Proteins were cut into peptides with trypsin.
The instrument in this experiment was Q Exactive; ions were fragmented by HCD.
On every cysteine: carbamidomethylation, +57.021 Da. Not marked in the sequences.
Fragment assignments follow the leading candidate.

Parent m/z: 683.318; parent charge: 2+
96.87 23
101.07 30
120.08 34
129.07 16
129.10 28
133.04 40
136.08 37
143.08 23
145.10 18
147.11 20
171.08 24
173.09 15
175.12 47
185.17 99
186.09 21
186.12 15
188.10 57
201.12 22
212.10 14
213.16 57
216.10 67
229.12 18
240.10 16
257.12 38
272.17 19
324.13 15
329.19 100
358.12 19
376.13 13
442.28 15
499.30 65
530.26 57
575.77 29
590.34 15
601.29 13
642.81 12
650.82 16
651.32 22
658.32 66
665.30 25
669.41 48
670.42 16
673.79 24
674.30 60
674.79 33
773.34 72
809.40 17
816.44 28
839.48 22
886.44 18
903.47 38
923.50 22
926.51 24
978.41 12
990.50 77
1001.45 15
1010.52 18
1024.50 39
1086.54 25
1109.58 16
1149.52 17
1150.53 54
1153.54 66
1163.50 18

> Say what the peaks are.
- 175.12: y1 +R
- 272.17: y2 +P
- 329.19: y3 +G
- 442.28: y4 +I
- 499.30: y5 +G
- 669.41: y7 +GL
- 816.44: y8 +M(ox)
- 903.47: y9 +S
- 990.50: y10 +S
- 1150.53: y11 +C
- 575.77: y11++
- 216.10: b2 +NT
- 376.13: b3 +C
- 839.48: y9-CH4SO
- 926.51: y10-CH4SO
- 1086.54: y11-CH4SO
- 358.12: b3-H2O
- 188.10: a2
- 651.32: parent-CH4SO++
- 133.04: imm C(cam)

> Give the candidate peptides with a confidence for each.
1. NTCSSM(ox)GLGIGPR | confident

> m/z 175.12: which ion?
The signal at m/z 175.12 corresponds to y1, namely the last residue (R), charge 1+.

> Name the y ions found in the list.
y1, y2, y3, y4, y5, y7, y8, y9, y10 and y11.

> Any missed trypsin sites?
No, none.